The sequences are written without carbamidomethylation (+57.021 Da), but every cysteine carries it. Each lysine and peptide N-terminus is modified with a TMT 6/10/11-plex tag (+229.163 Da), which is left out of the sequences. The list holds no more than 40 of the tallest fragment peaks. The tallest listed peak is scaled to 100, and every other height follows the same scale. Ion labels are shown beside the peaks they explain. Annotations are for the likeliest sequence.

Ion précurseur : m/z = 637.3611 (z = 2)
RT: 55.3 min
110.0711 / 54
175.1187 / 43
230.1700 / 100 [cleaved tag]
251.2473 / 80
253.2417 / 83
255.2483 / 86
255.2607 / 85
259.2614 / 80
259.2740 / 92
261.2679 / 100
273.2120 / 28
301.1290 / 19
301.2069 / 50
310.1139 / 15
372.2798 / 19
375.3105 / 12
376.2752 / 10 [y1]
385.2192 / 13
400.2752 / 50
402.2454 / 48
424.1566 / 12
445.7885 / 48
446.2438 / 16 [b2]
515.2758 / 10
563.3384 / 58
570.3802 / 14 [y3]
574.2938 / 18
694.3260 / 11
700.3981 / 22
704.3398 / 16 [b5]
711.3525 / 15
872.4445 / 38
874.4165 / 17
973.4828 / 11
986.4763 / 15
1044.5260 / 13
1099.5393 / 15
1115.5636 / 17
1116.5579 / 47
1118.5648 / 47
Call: TDNSGPPK
Probability correct: 90%
Elemental formula: C49[13C]8H94N12[15N]2O18; Theoretical neutral mass: 1272.7080 Da; Mass error: -0.2 ppm; Explained intensity: 10%; Backbone bonds with an ion: 3 of 7; Source protein: Glycoside hydrolase family 38 N-terminal domain-containing protein (MGAL_10B019264, A0A8B6DJW8); Observed mass: 1272.708 Da
Probable co-eluting peptide: AVYHGDNLR (2+, m/z 637.35): 175.1187 -> y1, 400.2752 -> b2, 402.2454 -> y3, 563.3384 -> b3, 574.2938 -> y5, 700.3981 -> b4, 711.3525 -> y6, 872.4445 -> b6, 874.4165 -> y7, 973.4828 -> y8

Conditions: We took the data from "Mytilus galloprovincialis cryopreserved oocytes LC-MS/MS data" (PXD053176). Taxonomy: Mytilus galloprovincialis. Sample details: material: oocytes; multiplexed conditions: seawater control, DMSO 1.5 M, ethylene glycol 1.5 M, each cryoprotectant with flash freezing or monitored slow freezing; fraction: 3. The enzyme used for digestion was trypsin. The instrument in this experiment was LTQ Orbitrap Elite.